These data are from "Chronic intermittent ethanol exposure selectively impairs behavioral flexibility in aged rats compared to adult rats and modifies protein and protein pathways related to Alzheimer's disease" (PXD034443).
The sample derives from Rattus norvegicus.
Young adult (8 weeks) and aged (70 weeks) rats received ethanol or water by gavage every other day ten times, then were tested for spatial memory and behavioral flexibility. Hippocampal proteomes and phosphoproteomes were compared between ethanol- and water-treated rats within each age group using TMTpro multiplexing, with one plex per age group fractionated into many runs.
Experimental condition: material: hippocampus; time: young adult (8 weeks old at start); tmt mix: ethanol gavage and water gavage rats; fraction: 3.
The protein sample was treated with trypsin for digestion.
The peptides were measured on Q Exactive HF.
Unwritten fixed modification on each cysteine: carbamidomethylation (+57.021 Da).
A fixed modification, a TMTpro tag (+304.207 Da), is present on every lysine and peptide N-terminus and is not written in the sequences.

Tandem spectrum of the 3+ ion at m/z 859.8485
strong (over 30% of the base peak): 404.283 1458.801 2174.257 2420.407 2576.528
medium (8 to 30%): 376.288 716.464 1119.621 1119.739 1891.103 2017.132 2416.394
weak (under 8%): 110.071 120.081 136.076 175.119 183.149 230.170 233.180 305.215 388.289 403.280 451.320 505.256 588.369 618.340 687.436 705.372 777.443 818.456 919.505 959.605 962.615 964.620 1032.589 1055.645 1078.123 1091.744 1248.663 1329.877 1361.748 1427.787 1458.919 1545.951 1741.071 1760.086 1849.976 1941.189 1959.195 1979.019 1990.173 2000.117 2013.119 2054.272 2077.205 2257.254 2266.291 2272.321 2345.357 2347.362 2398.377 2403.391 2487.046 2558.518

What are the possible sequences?
VPSVKPLESLTLSLLCGR
Probability: 99%
Competing matches: -

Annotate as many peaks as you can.
175.119 y1, 305.215 cleaved tag, 376.288 a1, 404.283 b1, 505.256 y4, 588.369 b3, 618.340 y5, 687.436 b4, 705.372 y6, 716.464 internal PSVK, 818.456 y7, 919.505 y8, 1032.589 y9, 1091.744 a5, 1119.621 y10, 1119.739 b5, 1248.663 y11, 1329.877 b7, 1361.748 y12, 1458.801 y13, 1458.919 b8, 1545.951 b9, 1760.086 b11, 1891.103 y14, 1990.173 y15, 2077.205 y16, 2174.257 y17

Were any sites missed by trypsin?
The peptide contains none.

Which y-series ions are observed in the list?
y1, y4, y5, y6, y7, y8, y9, y10, y11, y12, y13, y14, y15, y16 and y17.

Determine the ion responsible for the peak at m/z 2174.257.
m/z 2174.257 is assigned as y17, that is, the last 17 residues (PSVKPLESLTLSLLCGR), charge 1+.

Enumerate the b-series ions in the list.
b1, b3, b4, b5, b7, b8, b9 and b11.